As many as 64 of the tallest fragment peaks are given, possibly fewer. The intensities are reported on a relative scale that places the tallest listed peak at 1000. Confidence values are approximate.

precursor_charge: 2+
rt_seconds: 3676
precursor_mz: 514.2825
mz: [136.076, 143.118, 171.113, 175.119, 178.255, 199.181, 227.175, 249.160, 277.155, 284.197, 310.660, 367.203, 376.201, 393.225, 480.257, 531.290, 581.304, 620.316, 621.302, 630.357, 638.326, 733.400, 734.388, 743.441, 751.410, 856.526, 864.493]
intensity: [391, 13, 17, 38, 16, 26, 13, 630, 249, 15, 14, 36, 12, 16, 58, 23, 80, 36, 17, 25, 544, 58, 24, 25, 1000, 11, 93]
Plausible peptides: {"YLLGTSFAR": 0.99}
Modified residues: none; Molecular formula: C48H74N12O13; Theoretical neutral mass: 1026.5498 Da; Mass error: +0.6 ppm; Share of listed intensity explained: 97%; Backbone bonds with an ion: 7 of 8; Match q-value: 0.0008; Order not shown by the fragments: F7-A8
Interpreted peaks: 136.08 [Y immonium], 143.12 [internal LG-CO], 171.11 [internal LG], 175.12 [y1], 199.18 [internal LL-CO], 227.18 [internal LL], 249.16 [a2], 277.16 [b2], 284.20 [internal LLG], 310.66 [y6-H2O 2+], 367.20 [y7-H2O 2+], 376.20 [y3-NH3], 393.23 [y3], 480.26 [y4], 581.30 [y5], 620.32 [y6-H2O], 621.30 [y6-NH3], 638.33 [y6], 733.40 [y7-H2O], 734.39 [y7-NH3], 751.41 [y7], 864.49 [y8]

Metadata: Species sampled: Moorella thermoacetica ATCC 39073. Sample details: strain: ATCC 39073. Digestion: trypsin. MS instrument: Orbitrap Fusion Lumos | fragmentation: HCD.